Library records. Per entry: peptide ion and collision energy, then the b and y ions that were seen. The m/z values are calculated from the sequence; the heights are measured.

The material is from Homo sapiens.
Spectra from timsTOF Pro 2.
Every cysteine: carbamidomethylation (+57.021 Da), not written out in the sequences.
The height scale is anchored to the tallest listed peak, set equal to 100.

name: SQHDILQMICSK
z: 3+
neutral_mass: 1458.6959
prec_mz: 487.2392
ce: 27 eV
# m/z;Relative intensity;Annotation
234.145;43;y(2)
347.680;19;b(6)++
394.175;41;y(3)
468.184;42;b(4)
507.260;37;y(4)
581.268;100;b(5)
638.300;62;y(5)
694.352;21;b(6)
766.359;8;y(6)
822.410;20;b(7)
879.443;16;y(7)

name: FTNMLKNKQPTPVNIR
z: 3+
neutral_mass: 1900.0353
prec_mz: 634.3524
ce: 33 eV
# m/z;Relative intensity;Annotation
288.203;17;y(2)
363.166;17;b(3)
368.197;92;b(6)++
494.207;73;b(4)
501.314;20;y(4)
598.367;100;y(5)
601.821;45;b(10)++
607.291;42;b(5)
647.883;17;y(11)++
699.415;50;y(6)
735.386;17;b(6)
796.468;45;y(7)
826.967;18;y(14)++
924.526;38;y(8)
977.524;55;b(8)
1052.621;48;y(9)
1105.582;57;b(9)

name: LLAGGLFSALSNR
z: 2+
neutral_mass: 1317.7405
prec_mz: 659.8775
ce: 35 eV
# m/z;Relative intensity;Annotation
227.175;28;b(2)
289.162;11;y(2)
376.194;96;y(3)
412.255;24;b(5)
489.278;35;y(4)
525.340;26;b(6)
560.315;33;y(5)
647.347;54;y(6)
759.440;51;b(8)
794.416;100;y(7)
907.500;65;y(8)
964.521;11;y(9)
1021.543;13;y(10)
1092.580;56;y(11)
1205.664;25;y(12)